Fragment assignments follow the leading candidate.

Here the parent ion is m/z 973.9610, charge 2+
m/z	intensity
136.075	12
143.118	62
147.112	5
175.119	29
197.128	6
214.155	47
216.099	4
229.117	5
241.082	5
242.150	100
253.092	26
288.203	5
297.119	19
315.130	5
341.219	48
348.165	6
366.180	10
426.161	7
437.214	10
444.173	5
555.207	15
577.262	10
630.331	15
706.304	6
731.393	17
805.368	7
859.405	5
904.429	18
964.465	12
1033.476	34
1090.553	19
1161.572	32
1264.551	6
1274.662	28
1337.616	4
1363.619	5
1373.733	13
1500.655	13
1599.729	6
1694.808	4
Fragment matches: y1 175.119 | b2 253.092 | b3-H2O 348.165 | b3 366.180 | b4 437.214 | y7 630.331 | y9 859.405 | y12 1264.551 | y13 1363.619 | y16 1694.808
Shortlist:
#1 HDIAFVEFENDGQAGAAR 0.90
Mods: none; Explained intensity: 17%; Bonds covered: 8 of 17; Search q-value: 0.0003; From protein: U2 small nuclear ribonucleoprotein B'' (SNRPB2, P08579); Protein positions: 187-204; Organism: Homo sapiens; Measured neutral mass: 1945.907 Da

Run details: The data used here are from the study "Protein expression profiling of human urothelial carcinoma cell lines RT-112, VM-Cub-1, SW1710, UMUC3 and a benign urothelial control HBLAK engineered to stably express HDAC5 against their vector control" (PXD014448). The sample was prepared from Homo sapiens. Sample conditions: strain: UM-UC-3; material: cultured cells; genotype: empty vector control; health: urothelial carcinoma; medium: DMEM GlutaMAX with 10% fetal calf serum. Enzyme: trypsin. Setup: Q Exactive, HCD.